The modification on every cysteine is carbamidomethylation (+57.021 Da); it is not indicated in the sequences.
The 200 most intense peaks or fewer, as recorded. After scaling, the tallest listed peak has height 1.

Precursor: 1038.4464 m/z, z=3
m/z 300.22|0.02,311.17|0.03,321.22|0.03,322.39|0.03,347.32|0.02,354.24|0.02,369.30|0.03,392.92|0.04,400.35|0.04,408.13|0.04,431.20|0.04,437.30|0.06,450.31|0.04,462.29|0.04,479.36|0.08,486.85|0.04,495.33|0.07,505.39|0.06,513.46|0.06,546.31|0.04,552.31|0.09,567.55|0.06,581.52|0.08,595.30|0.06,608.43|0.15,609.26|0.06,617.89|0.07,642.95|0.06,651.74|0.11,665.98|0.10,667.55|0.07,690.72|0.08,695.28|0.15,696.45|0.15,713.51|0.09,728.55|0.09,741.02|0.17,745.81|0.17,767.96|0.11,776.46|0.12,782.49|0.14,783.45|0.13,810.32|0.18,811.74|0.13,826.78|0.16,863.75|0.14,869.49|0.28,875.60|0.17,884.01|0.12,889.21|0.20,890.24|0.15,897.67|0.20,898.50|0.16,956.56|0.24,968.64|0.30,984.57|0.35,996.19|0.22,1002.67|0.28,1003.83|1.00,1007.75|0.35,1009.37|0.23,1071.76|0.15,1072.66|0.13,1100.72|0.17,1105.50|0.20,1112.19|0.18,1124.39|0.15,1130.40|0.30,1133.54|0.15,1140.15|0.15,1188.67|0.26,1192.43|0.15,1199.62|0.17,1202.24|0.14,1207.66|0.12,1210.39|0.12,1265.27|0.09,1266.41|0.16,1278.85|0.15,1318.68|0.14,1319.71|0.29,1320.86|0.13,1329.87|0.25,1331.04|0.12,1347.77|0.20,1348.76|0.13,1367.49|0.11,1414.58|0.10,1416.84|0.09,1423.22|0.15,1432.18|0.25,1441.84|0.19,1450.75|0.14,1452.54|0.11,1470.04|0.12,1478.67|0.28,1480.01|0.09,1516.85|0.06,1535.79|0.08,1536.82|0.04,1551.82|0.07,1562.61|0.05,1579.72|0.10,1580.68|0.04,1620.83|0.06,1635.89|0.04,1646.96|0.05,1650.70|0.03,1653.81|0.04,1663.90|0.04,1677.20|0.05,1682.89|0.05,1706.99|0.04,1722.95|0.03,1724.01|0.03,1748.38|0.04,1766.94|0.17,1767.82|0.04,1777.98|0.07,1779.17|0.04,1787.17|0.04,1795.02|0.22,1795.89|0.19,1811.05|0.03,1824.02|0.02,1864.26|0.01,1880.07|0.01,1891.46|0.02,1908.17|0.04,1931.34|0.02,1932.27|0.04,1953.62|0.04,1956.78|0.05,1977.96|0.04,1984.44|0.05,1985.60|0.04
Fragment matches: no ion series assigned
Top candidate: no peptide assigned

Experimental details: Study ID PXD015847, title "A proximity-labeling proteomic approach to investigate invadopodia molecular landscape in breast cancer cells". Sample origin: Homo sapiens. Conditions of this sample: strain: MDA-MB-231; material: cells; extract: avidin pulldown of biotinylated proteins. enzyme=trypsin. Analysis was carried out on LTQ Orbitrap Velos. Expect fragment mass errors of up to 0.5 m/z.